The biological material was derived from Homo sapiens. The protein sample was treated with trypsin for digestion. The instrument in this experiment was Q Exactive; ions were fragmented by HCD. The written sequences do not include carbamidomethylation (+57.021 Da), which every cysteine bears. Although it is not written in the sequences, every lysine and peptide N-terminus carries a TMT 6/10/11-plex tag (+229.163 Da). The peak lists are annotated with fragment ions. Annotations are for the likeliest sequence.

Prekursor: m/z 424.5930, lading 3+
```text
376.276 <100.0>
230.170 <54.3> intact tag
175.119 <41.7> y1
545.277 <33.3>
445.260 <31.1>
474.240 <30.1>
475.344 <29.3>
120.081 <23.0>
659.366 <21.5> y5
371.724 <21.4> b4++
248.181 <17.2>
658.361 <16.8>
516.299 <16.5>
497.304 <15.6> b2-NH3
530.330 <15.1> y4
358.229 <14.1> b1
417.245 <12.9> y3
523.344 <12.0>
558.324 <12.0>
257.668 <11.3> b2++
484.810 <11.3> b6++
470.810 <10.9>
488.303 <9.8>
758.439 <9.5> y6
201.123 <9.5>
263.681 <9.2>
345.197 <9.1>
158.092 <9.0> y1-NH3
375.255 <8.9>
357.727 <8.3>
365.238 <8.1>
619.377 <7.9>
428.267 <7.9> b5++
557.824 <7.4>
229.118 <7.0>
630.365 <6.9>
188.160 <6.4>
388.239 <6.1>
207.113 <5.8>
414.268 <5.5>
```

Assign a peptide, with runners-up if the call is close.
QRVELLER
Posterior probability: 99%

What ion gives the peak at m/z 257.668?
The m/z 257.668 peak is b2++, meaning the first 2 residues (QR), charge 2+.

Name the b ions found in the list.
b1, b2, b4, b5 and b6.

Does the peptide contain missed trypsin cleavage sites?
The number of missed sites is 1: after R2.

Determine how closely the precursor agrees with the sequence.
Error +0.9 ppm vs. calculated m/z 424.5926.